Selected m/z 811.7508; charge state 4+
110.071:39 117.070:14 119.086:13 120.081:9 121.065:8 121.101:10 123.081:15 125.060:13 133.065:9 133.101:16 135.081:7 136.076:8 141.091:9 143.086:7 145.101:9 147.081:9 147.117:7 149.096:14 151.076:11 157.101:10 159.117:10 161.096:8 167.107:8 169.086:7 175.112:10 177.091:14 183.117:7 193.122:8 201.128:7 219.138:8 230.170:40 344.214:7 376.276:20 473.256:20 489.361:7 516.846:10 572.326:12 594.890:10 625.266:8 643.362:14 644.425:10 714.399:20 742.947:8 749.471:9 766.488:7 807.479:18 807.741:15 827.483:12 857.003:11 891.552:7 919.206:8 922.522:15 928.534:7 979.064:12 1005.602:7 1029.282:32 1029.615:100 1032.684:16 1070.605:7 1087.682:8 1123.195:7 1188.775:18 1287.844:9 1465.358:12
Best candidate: [+229.1629]-NEVAALTAAGK[+229.1629]EVMIVGVGEK[+229.1629]IK[+229.1629], probability 99%
Mods: a TMT 6/10/11-plex tag on the N-terminus, a TMT 6/10/11-plex tag on K11, a TMT 6/10/11-plex tag on K21 and a TMT 6/10/11-plex tag on K23; Precursor mass error: +9.0 ppm; Intensity explained: 38%; Bonds covered: 17 of 22; Taxon: Mus musculus; Residues whose order the peaks leave open: G10-K11, E12-V13, G17-V18, G19-K21
Peak identities: intact tag 230.17 | b1 344.21 | y1 376.28 | b2 473.26 | y2 489.36 | y5²⁺ 516.85 | b3 572.33 | y7²⁺ 594.89 | b4 643.36 | y8²⁺ 644.43 | b5 714.40 | b11²⁺ 742.95 | y10²⁺ 766.49 | b6 827.48 | b13²⁺ 857.00 | y20³⁺ 891.55 | b21³⁺ 919.21 | b14²⁺ 922.52 | b7 928.53 | b15²⁺ 979.06 | y5 1032.68 | b9 1070.61 | y14²⁺ 1087.68 | y15²⁺ 1123.20 | y7 1188.78 | y8 1287.84

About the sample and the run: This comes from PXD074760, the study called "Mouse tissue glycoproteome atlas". Species: Mus musculus. Recorded for this sample: strain: C57BL/6N; material: small intestine; extract: glycopeptide enriched (ZIC-HILIC); sex: 5 male and 5 female mice plus pooled reference in one TMT set. Peptides were produced with trypsin as the protease. Which instrument and fragmentation? Orbitrap Exploris 240 and HCD.